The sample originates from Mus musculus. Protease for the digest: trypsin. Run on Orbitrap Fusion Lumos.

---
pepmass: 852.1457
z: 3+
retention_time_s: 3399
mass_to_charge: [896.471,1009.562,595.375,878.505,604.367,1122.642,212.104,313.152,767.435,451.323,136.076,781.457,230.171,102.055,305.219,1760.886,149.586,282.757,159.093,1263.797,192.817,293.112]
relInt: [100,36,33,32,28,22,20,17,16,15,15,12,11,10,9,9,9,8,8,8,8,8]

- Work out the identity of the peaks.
  * 451.323 = y1
* 595.375 = y3
* 781.457 = y4
* 878.505 = y5
* 604.367 = b3
* 767.435 = b4
* 896.471 = b5
* 1009.562 = b6
* 1122.642 = b7
* 212.104 = internal PN
* 293.112 = internal EY
* 313.152 = internal PNT
* 102.055 = immonium E
* 136.076 = immonium Y
* 159.093 = immonium W
* 305.219 = tag ion

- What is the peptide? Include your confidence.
  1. [TMTpro]-GLEYEILLEPNTPWGSK[TMTpro]	confident, 99%

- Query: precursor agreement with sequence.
  m/z (calc) = 852.1398; error = +6.9 ppm.

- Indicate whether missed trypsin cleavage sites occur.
  The peptide contains none.

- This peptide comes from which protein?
  SANT and BTB domain regulator of class switch recombination (Sanbr, Q68FF0), residues 515 to 531.